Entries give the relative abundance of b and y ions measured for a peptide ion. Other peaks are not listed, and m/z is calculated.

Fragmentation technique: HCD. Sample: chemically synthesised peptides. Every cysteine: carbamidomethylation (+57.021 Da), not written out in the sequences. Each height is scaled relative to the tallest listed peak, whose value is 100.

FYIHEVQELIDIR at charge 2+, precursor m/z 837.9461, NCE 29
175.119; 10 "y1"
288.203; 100 "y2"
311.139; 33 "b2"
403.230; 9 "y3"
424.223; 2 "b3"
516.314; 4 "y4"
523.751; 1 "b8^2"
561.282; 16 "b4"
626.338; 82 "y10^2"
629.398; 10 "y5"
682.880; 26 "y11^2"
690.325; 24 "b5"
758.441; 12 "y6"
764.412; 7 "y12^2"
789.393; 16 "b6"
886.499; 31 "y7"
917.452; 6 "b7"
985.568; 53 "y8"
1046.494; 9 "b8"
1114.610; 63 "y9"
1159.578; 8 "b9"
1251.669; 42 "y10"
1272.662; 5 "b10"
1364.753; 10 "y11"
1387.689; 17 "b11"
1500.773; 1 "b12"

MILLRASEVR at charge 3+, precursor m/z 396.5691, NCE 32
175.119; 28 "y1"
245.132; 6 "b2"
274.187; 16 "y2"
359.204; 2 "y6^2"
403.230; 1 "y3"
415.746; 15 "y7^2"
472.288; 100 "y8^2"
490.262; 3 "y4"
528.830; 52 "y9^2"
561.299; 12 "y5"

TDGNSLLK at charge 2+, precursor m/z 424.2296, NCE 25
147.113; 16 "y1"
217.082; 34 "b2"
260.197; 12 "y2"
373.281; 1 "y3"
460.313; 7 "y4"
574.356; 6 "y5"
631.377; 100 "y6"
746.404; 59 "y7"